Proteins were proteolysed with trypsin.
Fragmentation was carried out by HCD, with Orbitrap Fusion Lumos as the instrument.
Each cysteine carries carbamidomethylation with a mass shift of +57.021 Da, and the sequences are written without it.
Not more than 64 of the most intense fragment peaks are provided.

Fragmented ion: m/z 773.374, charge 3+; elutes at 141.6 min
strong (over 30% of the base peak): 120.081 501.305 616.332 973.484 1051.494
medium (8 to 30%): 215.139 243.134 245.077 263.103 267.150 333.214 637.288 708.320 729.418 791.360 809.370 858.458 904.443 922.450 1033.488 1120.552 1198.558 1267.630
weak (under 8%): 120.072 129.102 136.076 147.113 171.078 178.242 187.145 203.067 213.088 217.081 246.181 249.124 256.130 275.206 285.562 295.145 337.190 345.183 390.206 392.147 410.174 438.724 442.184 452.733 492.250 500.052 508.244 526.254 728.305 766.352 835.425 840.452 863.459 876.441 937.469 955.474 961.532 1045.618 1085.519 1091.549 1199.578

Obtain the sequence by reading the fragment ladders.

From precursor m/z 773.374 and charge 3+, the neutral mass comes to 2317.100 Da.

y series (read from the C-terminus; start 19.018, water plus a proton):
y1 147.113: +128.095 = K
y2 246.181: +99.068 = V
y3 333.214: +87.033 = S
y5 501.305: +168.091 = possibly A + P (order not shown)
y6 616.332: +115.027 = D
y7 729.418: +113.086 = L/I
y8 858.458: +129.040 = E
y9 973.484: +115.026 = D
y10 1120.552: +147.068 = F
y11 1267.630: +147.078 = F
From the final y ion to the full peptide (MH+): 1050.48 = a stretch that the mass alone does not identify

b ladder as read from the N-terminus, with a proton (1.007) as the base:
b2 217.081: +216.074 = possibly D + T, or E + S (order not shown)
b3 345.183: +128.102 = K
b4 508.244: +163.061 = Y
b5 637.288: +129.044 = E
b6 708.320: +71.032 = A
b7 809.370: +101.050 = T
b8 922.450: +113.080 = L/I
b9 1051.494: +129.044 = E
b10 1198.558: +147.064 = F

Result: (216.074 Da)KYEATLEFFDELD(168.091 Da)SVK, incomplete where a mass is shown. I and L are not distinguished.

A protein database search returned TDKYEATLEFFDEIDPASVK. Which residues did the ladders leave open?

216.074 Da is TD, whose residues add up to 216.075.
168.091 Da is PA, whose residues add up to 168.090.
Its calculated mass is 2317.100 Da, and the precursor gives 2317.100.

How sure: 0.99
What each peak is: 501.305 y5, 973.484 y9, 120.081 immonium F, 616.332 y6, 1051.494 b9, 858.458 y8, 1120.552 y10, 729.418 y7, 809.370 b7, 333.214 y3, 791.360 b7-H2O, 922.450 b8, 708.320 b6, 243.134 internal LE, 1198.558 b10, 263.103 internal FD, 1033.488 b9-H2O, 1267.630 y11, 267.150 internal FF-CO, 245.077 internal DE, 904.443 b8-H2O, 637.288 b5, 215.139 internal TL, 392.147 internal FDE, 526.254 b9++, 147.113 y1, 410.174 internal FFD, 508.244 b4, 129.102 y1-H2O, 840.452 y8-H2O, 345.183 b3, 217.081 b2, 187.145 internal TL-CO, 256.130 internal PAS, 955.474 y9-H2O, 295.145 internal FF, 136.076 immonium Y, 452.733 b8-H2O++, 390.206 internal LEF, 246.181 y2, 213.088 internal DP